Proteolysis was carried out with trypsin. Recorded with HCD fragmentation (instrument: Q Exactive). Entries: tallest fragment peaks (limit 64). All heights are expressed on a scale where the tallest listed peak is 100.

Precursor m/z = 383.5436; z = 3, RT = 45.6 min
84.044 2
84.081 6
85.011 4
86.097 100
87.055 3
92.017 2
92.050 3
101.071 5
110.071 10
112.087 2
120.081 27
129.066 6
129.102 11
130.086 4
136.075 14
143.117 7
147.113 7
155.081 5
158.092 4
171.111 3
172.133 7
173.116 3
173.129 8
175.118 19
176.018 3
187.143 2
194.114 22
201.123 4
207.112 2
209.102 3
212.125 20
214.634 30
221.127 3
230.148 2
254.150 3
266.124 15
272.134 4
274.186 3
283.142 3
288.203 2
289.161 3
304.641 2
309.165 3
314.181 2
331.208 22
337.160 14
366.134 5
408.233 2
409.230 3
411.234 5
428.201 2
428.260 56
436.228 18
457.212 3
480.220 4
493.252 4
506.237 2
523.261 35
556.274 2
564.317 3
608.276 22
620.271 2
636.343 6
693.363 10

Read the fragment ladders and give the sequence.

The uncharged mass of the precursor at m/z 383.5436 (3+) is 1147.609 Da.

We read the y series from the C-terminus, starting from water plus a proton (19.018):
y1 175.118: +156.100 = R
y2 274.186: +99.068 = V
y3 331.208: +57.022 = G
y4 428.260: +97.052 = P
Mass difference, last y ion to MH+: 720.36 = a gap, left open

The b series is read from the N-terminus and starts from a proton (1.007):
b? 129.066: +128.059 = a gap that fits Q, or A + G (order open)
b? 266.124: +137.058 = H
b? 337.160: +71.036 = A
b? 436.228: +99.068 = V
b? 493.252: +57.024 = G
b? 608.276: +115.024 = D

Joining the ladders at b 608.276 and y 428.260: 113.09 = L/I

Partial sequence: [128.059 Da]HAVGDLPGVR. Any L could be I.

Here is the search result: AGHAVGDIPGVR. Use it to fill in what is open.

128.059: AG, 128.059 by calculation
The whole peptide comes to 1147.610 Da, against 1147.609 measured.

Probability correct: 99%
Fragment assignments:
- 86.097: Imm-L/I
- 101.071: a2
- 110.071: Imm-H
- 112.087: Imm-R-NH3
- 129.066: b2
- 143.117: internal-AV-CO
- 155.081: internal-PG
- 158.092: y1-NH3
- 171.111: internal-AV
- 175.118: y1
- 209.102: internal-HA
- 214.634: y4++
- 254.150: internal-PGV
- 266.124: b3
- 274.186: y2
- 304.641: b7++
- 309.165: a4
- 314.181: y3-NH3
- 331.208: y3
- 337.160: b4
- 408.233: a5
- 411.234: y4-NH3
- 428.260: y4
- 436.228: b5
- 493.252: b6
- 608.276: b7